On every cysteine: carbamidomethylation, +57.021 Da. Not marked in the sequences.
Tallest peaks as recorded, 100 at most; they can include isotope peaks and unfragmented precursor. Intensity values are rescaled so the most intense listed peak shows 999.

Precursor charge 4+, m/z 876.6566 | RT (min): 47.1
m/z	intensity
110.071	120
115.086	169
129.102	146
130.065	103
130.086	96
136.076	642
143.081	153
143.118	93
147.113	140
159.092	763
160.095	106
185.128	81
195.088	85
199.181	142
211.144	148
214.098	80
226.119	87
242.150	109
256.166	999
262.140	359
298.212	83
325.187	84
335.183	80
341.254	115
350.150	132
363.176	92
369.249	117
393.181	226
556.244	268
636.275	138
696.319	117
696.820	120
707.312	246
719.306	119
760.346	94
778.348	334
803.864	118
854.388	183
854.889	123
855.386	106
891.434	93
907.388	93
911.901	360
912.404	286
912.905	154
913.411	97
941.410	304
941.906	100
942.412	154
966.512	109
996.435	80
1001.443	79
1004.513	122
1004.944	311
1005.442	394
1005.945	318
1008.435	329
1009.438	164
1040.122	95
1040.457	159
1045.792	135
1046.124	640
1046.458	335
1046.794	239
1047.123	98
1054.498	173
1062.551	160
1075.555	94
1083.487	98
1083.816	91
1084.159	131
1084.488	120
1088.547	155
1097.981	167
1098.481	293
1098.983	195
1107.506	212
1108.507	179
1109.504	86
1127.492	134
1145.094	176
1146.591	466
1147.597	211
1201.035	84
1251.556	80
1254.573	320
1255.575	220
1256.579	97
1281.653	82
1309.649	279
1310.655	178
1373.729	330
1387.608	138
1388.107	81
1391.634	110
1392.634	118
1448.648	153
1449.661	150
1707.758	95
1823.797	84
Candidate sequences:
- AAILPAGHSADAAYWWDTSAGHFVTSTYYMDK [99%]
Theoretical neutral mass: 3502.5928 Da
Order not shown by the fragments: P5-D11, S26-T27
Marked peaks: [(110.071, "immonium H"), (115.086, "a2"), (129.102, "y1-18"), (130.086, "y1-17"), (136.076, "immonium Y"), (143.081, "b2"), (147.113, "y1"), (159.092, "immonium W"), (160.095, "immonium W M+1"), (185.128, "internal-AI"), (195.088, "internal-GH"), (211.144, "internal-LP"), (226.119, "internal-PAG"), (256.166, "b3"), (262.140, "y2"), (298.212, "internal-AIL"), (341.254, "a4"), (350.150, "internal-YW"), (363.176, "internal-PAGH"), (369.249, "b4"), (393.181, "y3"), (556.244, "y4"), (696.319, "y11^2"), (696.820, "y11^2 M+1"), (719.306, "y5"), (760.346, "y13^2"), (803.864, "y14^2"), (854.388, "y15^2"), (854.889, "y15^2 M+1"), (855.386, "y15^2 M+2"), (907.388, "y7"), (911.901, "y16^2"), (912.404, "y16^2 M+1"), (912.905, "y16^2 M+2"), (913.411, "y16^2 M+3"), (996.435, "y17-17^2"), (1004.513, "b11"), (1004.944, "y17^2"), (1005.442, "y17^2 M+1"), (1005.945, "y17^2 M+2"), (1008.435, "y8"), (1009.438, "y8 M+1"), (1045.792, "y28^3"), (1075.555, "b12"), (1083.487, "y29^3"), (1083.816, "y29^3 M+1"), (1084.159, "y29^3 M+2"), (1084.488, "y29^3 M+3"), (1097.981, "y18^2"), (1098.481, "y18^2 M+1"), (1098.983, "y18^2 M+2"), (1107.506, "y9"), (1108.507, "y9 M+1"), (1109.504, "y9 M+2"), (1146.591, "b13"), (1147.597, "b13 M+1"), (1254.573, "y10"), (1255.575, "y10 M+1"), (1256.579, "y10 M+2"), (1281.653, "a14"), (1309.649, "b14"), (1310.655, "b14 M+1"), (1391.634, "y11"), (1392.634, "y11 M+1"), (1448.648, "y12"), (1449.661, "y12 M+1"), (1707.758, "y15")]

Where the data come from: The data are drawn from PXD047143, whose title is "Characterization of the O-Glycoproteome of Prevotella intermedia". The analysed material came from Prevotella intermedia ATCC 25611 = DSM 20706. The sample: strain: ATCC 25611. enzyme=trypsin. Run on Orbitrap Fusion Lumos.